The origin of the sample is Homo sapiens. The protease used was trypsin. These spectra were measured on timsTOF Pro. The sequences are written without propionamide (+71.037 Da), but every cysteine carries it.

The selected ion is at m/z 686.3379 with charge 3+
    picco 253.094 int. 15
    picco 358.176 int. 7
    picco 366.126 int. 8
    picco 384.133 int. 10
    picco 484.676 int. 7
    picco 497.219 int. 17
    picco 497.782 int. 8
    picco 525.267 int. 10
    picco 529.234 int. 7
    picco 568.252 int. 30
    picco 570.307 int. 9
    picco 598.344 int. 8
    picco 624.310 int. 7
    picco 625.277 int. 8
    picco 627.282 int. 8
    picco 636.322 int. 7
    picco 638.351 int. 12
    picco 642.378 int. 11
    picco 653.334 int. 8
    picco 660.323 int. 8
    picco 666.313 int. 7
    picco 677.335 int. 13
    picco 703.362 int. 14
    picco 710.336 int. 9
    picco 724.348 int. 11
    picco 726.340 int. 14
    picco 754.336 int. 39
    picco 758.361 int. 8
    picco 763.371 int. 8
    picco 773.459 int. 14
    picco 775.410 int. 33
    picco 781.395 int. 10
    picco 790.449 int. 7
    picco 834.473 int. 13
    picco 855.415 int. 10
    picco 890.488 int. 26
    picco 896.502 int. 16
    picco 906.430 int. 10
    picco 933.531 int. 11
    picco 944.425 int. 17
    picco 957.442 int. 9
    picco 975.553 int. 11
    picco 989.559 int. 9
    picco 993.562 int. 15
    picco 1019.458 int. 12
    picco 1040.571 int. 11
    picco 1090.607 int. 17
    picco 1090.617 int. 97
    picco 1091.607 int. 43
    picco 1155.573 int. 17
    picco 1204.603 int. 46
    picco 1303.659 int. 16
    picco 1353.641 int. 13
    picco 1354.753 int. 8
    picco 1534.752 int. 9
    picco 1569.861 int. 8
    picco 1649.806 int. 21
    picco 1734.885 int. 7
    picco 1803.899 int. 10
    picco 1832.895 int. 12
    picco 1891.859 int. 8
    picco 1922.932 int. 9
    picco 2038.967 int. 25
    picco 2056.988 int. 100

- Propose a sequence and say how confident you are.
  1) HDMLAWVNDSLHLNYTK (99%)

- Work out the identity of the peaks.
  525.27 → y4
638.35 → y5
775.41 → y6
1204.60 → y10
1303.66 → y11
253.09 → b2
384.13 → b3
497.22 → b4
568.25 → b5
754.34 → b6
710.34 → b12^2
366.13 → b3-H2O
758.36 → b13-NH3^2
726.34 → a6
2056.99 → precursor

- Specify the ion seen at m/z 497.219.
  m/z 497.219 corresponds to b4, i.e. the first 4 residues (HDML), charge 1+.

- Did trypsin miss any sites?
  None were missed.

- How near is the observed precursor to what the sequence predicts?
  The calculated m/z comes out at 686.3352, for an error of +4.0 ppm.

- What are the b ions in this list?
  b2, b3, b4, b5, b6 and b12.